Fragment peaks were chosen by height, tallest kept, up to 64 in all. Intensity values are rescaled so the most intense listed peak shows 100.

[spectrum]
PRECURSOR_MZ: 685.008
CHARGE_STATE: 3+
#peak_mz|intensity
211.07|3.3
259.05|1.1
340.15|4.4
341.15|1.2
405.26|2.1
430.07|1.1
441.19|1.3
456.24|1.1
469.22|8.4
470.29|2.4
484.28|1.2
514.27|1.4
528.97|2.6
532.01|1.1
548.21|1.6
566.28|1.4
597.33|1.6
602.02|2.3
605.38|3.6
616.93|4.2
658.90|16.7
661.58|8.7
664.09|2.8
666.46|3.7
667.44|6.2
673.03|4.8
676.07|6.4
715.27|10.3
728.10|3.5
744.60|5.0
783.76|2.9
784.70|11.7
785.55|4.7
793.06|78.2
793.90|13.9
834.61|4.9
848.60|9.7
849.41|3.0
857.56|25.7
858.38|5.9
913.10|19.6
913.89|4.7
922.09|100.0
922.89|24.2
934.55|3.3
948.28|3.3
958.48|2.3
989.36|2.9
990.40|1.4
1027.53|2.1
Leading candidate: (+26)-ALEEPAVDMLHTVTDMVR (0.80)
Precursor neutral mass: 2052.002 Da
Peaks accounted for:
211.07: b2
340.15: b3
405.26: y3
469.22: b4
470.29: b4 13C
566.28: b5
602.02: y10^2
616.93: b11^2
667.44: b12^2
744.60: y13^2
784.70: y14-NH3^2
793.06: y14^2
848.60: y15-H2O^2
857.56: y15^2
913.10: y16-H2O^2
922.09: y16^2
958.48: y8

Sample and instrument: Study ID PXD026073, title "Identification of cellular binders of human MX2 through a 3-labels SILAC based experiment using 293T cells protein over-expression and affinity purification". Organism of origin: Homo sapiens. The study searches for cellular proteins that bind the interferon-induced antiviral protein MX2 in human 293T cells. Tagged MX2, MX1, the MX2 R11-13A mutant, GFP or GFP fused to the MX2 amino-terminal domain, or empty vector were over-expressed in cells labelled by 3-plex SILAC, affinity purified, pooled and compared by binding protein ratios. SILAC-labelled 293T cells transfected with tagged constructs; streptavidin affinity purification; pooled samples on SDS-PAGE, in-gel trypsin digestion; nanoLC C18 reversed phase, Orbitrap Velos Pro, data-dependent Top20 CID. Conditions of this sample: strain: 293T; material: cell lysate; extract: streptavidin affinity purification. The peptides result from digestion with trypsin. Acquisition instrument: LTQ Orbitrap Velos. Low-resolution MS/MS; allow 0.5 m/z on fragment masses.